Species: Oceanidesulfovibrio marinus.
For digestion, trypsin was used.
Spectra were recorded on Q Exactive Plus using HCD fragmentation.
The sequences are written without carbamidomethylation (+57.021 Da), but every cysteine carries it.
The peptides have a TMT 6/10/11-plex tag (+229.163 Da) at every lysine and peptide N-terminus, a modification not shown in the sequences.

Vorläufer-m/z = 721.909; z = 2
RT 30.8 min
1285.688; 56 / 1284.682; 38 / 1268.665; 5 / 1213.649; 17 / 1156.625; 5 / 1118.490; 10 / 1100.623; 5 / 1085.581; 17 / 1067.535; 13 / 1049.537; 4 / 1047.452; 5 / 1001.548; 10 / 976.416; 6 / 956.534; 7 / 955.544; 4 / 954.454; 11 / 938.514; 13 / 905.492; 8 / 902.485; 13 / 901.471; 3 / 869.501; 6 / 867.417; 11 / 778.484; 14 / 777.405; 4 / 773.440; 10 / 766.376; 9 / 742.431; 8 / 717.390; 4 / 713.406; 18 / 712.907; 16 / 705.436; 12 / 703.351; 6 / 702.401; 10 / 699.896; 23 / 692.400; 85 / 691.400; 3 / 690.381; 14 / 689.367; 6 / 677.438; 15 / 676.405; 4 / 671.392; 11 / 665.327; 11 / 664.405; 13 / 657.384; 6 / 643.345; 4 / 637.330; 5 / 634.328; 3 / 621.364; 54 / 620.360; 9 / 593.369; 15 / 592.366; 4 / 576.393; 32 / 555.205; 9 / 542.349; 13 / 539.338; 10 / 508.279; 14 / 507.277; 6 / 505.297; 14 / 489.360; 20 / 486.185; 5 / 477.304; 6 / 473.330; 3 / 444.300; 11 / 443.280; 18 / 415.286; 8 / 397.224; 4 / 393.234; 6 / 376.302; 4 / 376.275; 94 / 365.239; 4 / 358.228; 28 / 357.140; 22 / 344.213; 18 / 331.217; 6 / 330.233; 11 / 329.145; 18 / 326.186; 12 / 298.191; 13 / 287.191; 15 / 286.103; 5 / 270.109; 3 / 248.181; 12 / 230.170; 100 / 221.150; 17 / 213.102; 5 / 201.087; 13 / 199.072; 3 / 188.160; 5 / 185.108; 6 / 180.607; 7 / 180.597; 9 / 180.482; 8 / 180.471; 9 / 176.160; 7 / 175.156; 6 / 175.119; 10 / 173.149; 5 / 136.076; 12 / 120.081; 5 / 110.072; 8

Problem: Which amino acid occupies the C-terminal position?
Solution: Lysine (K).

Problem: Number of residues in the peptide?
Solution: Number of residues: 9.

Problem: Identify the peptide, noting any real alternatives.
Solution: GAFCTTSLK (prob. 99%)

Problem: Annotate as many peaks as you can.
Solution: 120.081 imm. F | 230.170 intact tag | 287.191 b1 | 330.233 a2 | 358.228 b2 | 376.275 y1 | 477.304 a3 | 489.360 y2 | 505.297 b3 | 576.393 y3 | 637.330 a4 | 665.327 b4 | 677.438 y4 | 712.907 p-H2O^2 | 713.406 p-H2O^2 13C | 766.376 b5 | 778.484 y5 | 867.417 b6 | 938.514 y6 | 954.454 b7 | 1049.537 b8-H2O | 1067.535 b8 | 1085.581 y7 | 1156.625 y8

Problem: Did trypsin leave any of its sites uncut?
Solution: There are none.

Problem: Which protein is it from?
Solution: Oligoendopeptidase F (E8L03_06265, A0ABX6ND75), residues 355 to 363 (not unique: other genes encoding it, 1).

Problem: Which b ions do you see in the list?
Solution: b1, b2, b3, b4, b5, b6, b7 and b8.